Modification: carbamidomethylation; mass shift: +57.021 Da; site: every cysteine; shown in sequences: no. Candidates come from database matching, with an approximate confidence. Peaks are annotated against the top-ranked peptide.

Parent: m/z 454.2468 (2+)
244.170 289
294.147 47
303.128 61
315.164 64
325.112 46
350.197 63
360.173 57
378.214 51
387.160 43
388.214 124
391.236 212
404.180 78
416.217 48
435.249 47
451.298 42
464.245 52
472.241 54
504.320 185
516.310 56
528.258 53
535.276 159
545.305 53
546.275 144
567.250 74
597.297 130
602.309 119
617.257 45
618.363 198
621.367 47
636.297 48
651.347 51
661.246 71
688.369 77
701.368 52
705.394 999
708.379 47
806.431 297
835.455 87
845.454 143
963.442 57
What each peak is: 244.170 -> y2 +PK, 391.236 -> y3 +F, 504.320 -> y4 +L, 618.363 -> y5 +N, 705.394 -> y6 +S, 404.180 -> b4, 688.369 -> y6-NH3, 416.217 -> int TSNL
Proposed sequence: TTSNLFPK (confidence 99%)
Modified residues: none
Molecular formula: C41H66N10O13
Calculated monoisotopic mass: 906.4811 Da
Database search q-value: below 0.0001
Order taken from the database: P7-K8

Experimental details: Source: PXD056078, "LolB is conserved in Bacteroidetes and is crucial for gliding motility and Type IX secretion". The sample derives from Flavobacterium johnsoniae. enzyme=trypsin. Instrument = timsTOF Pro.